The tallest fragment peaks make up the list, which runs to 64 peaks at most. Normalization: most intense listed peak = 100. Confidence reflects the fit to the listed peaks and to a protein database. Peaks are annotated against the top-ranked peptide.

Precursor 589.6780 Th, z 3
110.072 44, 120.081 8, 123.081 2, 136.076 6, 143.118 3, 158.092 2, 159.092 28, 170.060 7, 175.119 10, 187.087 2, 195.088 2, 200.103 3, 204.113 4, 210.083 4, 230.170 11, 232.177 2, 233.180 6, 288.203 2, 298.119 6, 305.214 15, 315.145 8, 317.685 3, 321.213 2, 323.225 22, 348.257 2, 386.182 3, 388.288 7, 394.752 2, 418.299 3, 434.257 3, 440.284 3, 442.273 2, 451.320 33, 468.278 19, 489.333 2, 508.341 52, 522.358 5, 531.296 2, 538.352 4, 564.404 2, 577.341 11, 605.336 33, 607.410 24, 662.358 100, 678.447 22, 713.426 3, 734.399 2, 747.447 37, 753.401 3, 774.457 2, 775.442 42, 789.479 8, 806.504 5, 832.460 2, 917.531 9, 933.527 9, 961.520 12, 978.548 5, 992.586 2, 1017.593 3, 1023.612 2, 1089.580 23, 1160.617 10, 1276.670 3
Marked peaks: 110.07 (immonium H), 136.08 (immonium Y), 159.09 (immonium W), 195.09 (int(HG)), 200.10 (int(QA)), 305.21 (whole tag), 315.15 (int(WQ)), 386.18 (int(WQA)), 440.28 (a1), 451.32 (y1), 468.28 (b1), 508.34 (y2), 577.34 (a2), 605.34 (b2), 607.41 (y3), 662.36 (b3), 678.45 (y4), 747.45 (a4), 775.44 (b4), 789.48 (y5-NH3), 806.50 (y5), 933.53 (a5), 961.52 (b5), 992.59 (y6), 1089.58 (b6), 1160.62 (b7)
Peptide candidates:
- [TMTpro]-YHGIWQAVGK[TMTpro] - 0.99
Modifications: a TMTpro tag on the N-terminus and a TMTpro tag on K10; Formula: C71[13C]14H129N17[15N]4O19; Theoretical neutral mass: 1766.0125 Da; Cleavages seen: 9 of 9; Protein: Mitochondrial thiamine pyrophosphate carrier (SLC25A19, A0A9F2R2L8); Organism: Python bivittatus

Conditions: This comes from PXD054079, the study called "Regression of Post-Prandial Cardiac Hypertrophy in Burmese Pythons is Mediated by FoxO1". Material from Python bivittatus was analysed. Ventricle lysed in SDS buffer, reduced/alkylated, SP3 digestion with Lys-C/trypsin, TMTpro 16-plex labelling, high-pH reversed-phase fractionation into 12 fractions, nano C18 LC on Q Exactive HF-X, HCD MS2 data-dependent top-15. Sample details: material: heart ventricle tissue; mixed: pooled feeding timepoints (TMT multiplex). Protease for the digest: trypsin. The experiment used Q Exactive HF-X as its mass spectrometer. Multiply charged fragments may be listed at their singly charged m/z, since the data were charge-deconvoluted.